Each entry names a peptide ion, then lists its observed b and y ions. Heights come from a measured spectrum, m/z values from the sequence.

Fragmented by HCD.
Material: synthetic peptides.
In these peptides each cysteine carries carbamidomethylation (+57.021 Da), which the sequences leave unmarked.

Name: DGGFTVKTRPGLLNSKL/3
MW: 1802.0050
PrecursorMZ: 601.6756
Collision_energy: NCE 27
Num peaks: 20
132.102 47 y1
173.056 16 b2
230.077 32 b3
260.197 21 y2
347.229 5 y3
377.146 16 b4
478.193 21 b5
481.756 21 b9++
549.835 11 y10++
577.262 11 b6
613.883 47 y11++
663.417 32 y12++
671.878 26 b13++
713.941 79 y13++
728.899 63 b14++
772.415 100 b15++
787.475 11 y14++
815.986 11 y15++
836.462 53 b16++
841.514 5 y8

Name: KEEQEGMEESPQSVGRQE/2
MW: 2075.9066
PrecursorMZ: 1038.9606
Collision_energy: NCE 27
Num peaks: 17
387.187 14 b3
489.242 100 y4
588.310 14 y5
644.289 43 b5
675.342 43 y6
832.351 29 b7
900.453 100 y8
901.405 29 b16++
961.393 29 b8
965.434 43 b17++
974.913 14 y17++
987.485 71 y9
1090.436 43 b9
1116.528 43 y10
1177.468 29 b10
1245.571 29 y11
1433.633 14 y13

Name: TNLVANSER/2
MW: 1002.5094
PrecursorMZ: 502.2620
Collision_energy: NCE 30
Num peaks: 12
175.119 6 y1
216.098 91 b2
304.162 1 y2
329.182 38 b3
391.194 4 y3
394.717 1 y7++
428.250 3 b4
505.237 14 y4
576.274 100 y5
675.342 64 y6
788.426 35 y7
902.469 2 y8

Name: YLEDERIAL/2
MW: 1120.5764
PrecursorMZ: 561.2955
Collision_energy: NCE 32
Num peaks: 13
132.102 4 y1
203.139 4 y2
277.155 15 b2
403.688 2 b6++
406.197 1 b3
472.324 5 y4
601.367 32 y5
716.394 25 y6
806.368 4 b6
845.436 100 y7
919.452 2 b7
958.520 24 y8
990.489 1 b8

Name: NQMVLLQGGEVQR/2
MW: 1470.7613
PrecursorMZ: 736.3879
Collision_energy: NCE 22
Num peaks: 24
175.119 10 y1
243.109 68 b2
303.178 13 y2
374.149 56 b3
402.246 13 y3
473.218 75 b4
531.289 8 y4
586.302 46 b5
588.310 19 y5
615.337 7 y11++
645.331 94 y6
679.366 4 y12++
699.386 42 b6
773.390 86 y7
827.444 25 b7
884.466 9 b8
886.474 76 y8
941.487 6 b9
999.558 100 y9
1070.530 6 b10
1098.627 44 y10
1169.598 5 b11
1229.667 38 y11
1297.657 4 b12

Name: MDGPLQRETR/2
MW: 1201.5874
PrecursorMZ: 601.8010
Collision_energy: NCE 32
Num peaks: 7
175.119 5 y1
247.075 1 b2
276.167 16 y2
405.209 1 y3
450.257 1 y7++
478.767 100 y8++
927.435 5 b8

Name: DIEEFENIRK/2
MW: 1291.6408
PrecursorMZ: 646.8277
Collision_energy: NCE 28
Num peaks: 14
147.113 94 y1
229.118 93 b2
303.214 12 y2
358.161 42 b3
403.730 16 y6++
468.251 13 y7++
487.203 25 b4
530.341 22 y4
532.772 86 y8++
589.314 38 y9++
659.383 56 y5
806.452 100 y6
935.495 66 y7
1064.537 81 y8

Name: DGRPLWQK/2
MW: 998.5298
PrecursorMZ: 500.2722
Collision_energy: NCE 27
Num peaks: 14
147.113 40 y1
173.056 2 b2
275.171 16 y2
329.157 24 b3
363.190 17 b6++
414.248 3 y6++
426.210 3 b4
427.219 14 b7++
442.759 100 y7++
461.251 11 y3
539.294 43 b5
671.388 22 y5
725.373 81 b6
853.432 64 b7

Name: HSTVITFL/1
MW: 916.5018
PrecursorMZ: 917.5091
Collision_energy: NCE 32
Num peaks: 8
225.098 78 b2
279.170 7 y2
326.146 29 b3
380.218 5 y3
425.214 100 b4
538.298 71 b5
639.346 24 b6
786.414 19 b7

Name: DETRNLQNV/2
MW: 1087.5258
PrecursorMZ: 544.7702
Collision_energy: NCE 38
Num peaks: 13
118.086 24 y1
232.129 37 y2
245.077 40 b2
308.638 8 b5++
346.124 4 b3
365.180 8 b6++
502.226 31 b4
616.269 96 b5
729.353 74 b6
743.416 6 y6
844.464 20 y7
857.411 100 b7
971.454 27 b8

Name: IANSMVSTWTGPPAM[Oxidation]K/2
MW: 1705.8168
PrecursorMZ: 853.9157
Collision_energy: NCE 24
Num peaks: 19
147.113 6 y1
185.128 7 b2
294.148 9 y2
299.171 8 b3
386.203 6 b4
462.238 7 y4
517.244 15 b5
559.291 28 y5
616.312 46 y6
717.360 33 y7
761.855 8 y14++
797.374 4 y15++
903.439 27 y8
1004.487 24 y9
1091.519 100 y10
1190.587 59 y11
1321.628 12 y12
1408.660 8 y13
1522.703 7 y14

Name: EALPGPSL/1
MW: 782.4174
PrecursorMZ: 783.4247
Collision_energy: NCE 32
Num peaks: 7
201.087 5 b2
219.134 2 y2
314.171 2 b3
316.187 30 y3
373.208 13 y4
470.261 100 y5
583.345 8 y6

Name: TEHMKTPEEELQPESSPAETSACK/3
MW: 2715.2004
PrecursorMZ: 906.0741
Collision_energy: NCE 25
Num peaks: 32
147.113 2 y1
307.143 2 y2
368.156 7 b3
432.200 3 y8++
499.197 4 b4
542.242 3 b9++
566.260 7 y5
606.764 13 b10++
627.292 3 b5
632.280 75 y12++
663.306 29 b11++
695.303 2 y6
696.309 5 y13++
727.335 72 b12++
728.340 15 b6
840.383 4 b14++
863.393 29 y8
883.899 5 b15++
927.415 4 b16++
950.425 8 y9
954.435 3 b8
1037.457 13 y10
1075.981 3 b19++
1083.478 3 b9
1126.505 2 b20++
1166.499 5 y11
1175.033 2 y21++
1212.520 5 b10
1263.552 100 y12
1325.604 10 b11
1391.611 3 y13
1453.663 28 b12

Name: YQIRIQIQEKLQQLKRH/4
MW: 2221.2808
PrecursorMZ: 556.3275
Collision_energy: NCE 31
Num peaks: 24
156.077 100 y1
281.161 4 b4++
292.129 37 b2
312.178 15 y2
337.703 2 b5++
401.732 10 b6++
405.241 5 y6++
440.273 17 y3
461.783 11 y7++
525.830 9 y8++
553.357 21 y4
561.314 11 b4
590.352 12 y9++
606.699 3 y14+++
644.394 17 y15+++
654.381 13 y10++
674.398 8 b5
681.415 29 y5
687.080 3 y16+++
710.923 5 y11++
802.457 15 b6
809.474 18 y6
915.541 4 b7
922.558 11 y7